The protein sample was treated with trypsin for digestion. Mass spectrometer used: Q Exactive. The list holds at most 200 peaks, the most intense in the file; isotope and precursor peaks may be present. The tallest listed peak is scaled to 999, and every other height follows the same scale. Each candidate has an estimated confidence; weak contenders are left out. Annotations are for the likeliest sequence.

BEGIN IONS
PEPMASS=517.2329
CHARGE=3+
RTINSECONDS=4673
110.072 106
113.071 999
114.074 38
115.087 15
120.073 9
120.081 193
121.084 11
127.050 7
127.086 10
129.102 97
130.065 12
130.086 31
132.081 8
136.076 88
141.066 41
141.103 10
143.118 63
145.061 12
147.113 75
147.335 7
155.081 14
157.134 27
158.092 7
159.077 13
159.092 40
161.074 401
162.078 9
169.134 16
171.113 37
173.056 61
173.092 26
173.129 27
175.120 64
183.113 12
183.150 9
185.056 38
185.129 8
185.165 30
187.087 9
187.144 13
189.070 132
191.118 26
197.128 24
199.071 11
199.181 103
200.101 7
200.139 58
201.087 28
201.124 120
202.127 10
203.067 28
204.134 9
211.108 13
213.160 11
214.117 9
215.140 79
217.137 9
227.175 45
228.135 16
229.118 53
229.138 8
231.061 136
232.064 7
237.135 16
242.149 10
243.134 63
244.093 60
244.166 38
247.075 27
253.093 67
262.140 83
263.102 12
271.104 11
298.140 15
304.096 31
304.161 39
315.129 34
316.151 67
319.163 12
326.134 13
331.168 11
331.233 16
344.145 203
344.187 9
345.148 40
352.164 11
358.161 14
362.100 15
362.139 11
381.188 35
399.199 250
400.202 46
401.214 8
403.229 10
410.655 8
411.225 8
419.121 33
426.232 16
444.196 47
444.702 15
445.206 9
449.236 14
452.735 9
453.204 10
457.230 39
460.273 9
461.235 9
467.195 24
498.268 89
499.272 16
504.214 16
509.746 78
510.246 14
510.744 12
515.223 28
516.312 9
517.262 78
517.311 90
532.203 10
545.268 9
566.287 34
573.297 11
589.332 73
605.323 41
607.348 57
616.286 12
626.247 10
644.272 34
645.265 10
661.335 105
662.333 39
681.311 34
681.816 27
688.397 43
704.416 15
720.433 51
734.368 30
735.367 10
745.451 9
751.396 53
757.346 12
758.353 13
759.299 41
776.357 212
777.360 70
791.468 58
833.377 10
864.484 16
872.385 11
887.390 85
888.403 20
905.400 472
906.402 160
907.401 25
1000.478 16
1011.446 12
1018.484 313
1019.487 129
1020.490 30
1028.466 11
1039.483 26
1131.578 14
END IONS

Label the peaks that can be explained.
y1 at 147.113, y2 at 262.140, y3 at 399.199, y3^2 at 200.101, y4 at 498.268, y5 at 661.335, y5^2 at 331.168, y6 at 776.357, y7 at 905.400, y7^2 at 453.204, y8 at 1018.484, y8^2 at 509.746, y9 at 1131.578, y9^2 at 566.287, y11^2 at 681.311, b2 at 189.070, b3 at 304.096, b4 at 419.121, b5 at 532.203, y1-18 at 129.102, y1-17 at 130.086, y3-18 at 381.188, y6-18 at 758.353, y7-18 at 887.390, y7-18^2 at 444.196, y8-18 at 1000.478, a2 at 161.074, a5 at 504.214, internal-II-28 at 199.181, internal-DI-28 at 201.124, internal-DD-28 at 203.067, internal-IE-28 at 215.140, internal-II at 227.175, internal-DI at 229.118, internal-DD at 231.061, internal-VH at 237.135, internal-IE at 243.134, internal-MD at 247.075, internal-HD at 253.093, internal-DDI at 344.145, internal-VHD at 352.164, internal-IED at 358.161, internal-MDD at 362.100, internal-DDII at 457.230, internal-DYVH at 515.223, Imm-H at 110.072, Imm-Y at 136.076, a2+i at 162.078, internal-DI-28+i at 202.127, internal-DD+i at 232.064, internal-DDI+i at 345.148, y3+i at 400.202, y7-18^2+i at 444.702, y7-18^2+2i at 445.206, y4+i at 499.272, y8^2+i at 510.246, y8^2+2i at 510.744, y5+i at 662.333, y11^2+i at 681.816, y6+i at 777.360, y7+i at 906.402, y7+2i at 907.401, y8+i at 1019.487, y8+2i at 1020.490

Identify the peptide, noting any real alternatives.
* GMDDIIEDYVHDK - near certain, 99%

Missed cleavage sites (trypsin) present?
Missed cleavages: none.